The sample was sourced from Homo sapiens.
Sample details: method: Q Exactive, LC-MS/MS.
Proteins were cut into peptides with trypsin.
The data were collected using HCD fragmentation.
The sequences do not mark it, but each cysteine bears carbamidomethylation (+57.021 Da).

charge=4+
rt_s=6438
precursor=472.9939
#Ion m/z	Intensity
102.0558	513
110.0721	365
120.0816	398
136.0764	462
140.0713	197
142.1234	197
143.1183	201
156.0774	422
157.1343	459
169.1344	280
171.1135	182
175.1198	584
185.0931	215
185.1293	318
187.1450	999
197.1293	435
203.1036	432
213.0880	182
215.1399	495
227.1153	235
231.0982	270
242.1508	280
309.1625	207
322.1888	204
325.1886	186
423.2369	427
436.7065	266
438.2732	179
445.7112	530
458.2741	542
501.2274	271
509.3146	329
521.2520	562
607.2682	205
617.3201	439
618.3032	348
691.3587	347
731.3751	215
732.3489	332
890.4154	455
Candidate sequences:
1. LATLGALETEGTDGHTFR, probability 90%
Elemental formula: C81H129N23O29; Monoisotopic mass: 1887.9327 Da; Mass error: +7.3 ppm; Intensity explained: 69%; From protein: Nucleoside diphosphate phosphatase ENTPD5 (ENTPD5, O75356); Position in protein: 252-269; Precursor neutral mass: 1887.946 Da; Stretches of unproven order: L1-A2, T3-E10, G11-T12, G14-H15
Ion assignments: 175.1198 -> y1, 322.1888 -> y2, 423.2369 -> y3, 617.3201 -> y5, 309.1625 -> y5^2, 732.3489 -> y6, 890.4154 -> y8, 445.7112 -> y8^2, 185.1293 -> b2, 436.7065 -> y8-H2O^2, 501.2274 -> y9-H2O^2, 438.2732 -> b5-H2O, 509.3146 -> b6-H2O, 157.1343 -> a2, 143.1183 -> internal LG-CO, 171.1135 -> internal LG, 187.1450 -> internal TL-CO, 197.1293 -> internal TL-H2O, 203.1036 -> internal ET-CO, 213.0880 -> internal ET-H2O, 215.1399 -> internal TL, 231.0982 -> internal ET, 242.1508 -> internal LGA, 102.0558 -> immonium E, 110.0721 -> immonium H, 120.0816 -> immonium F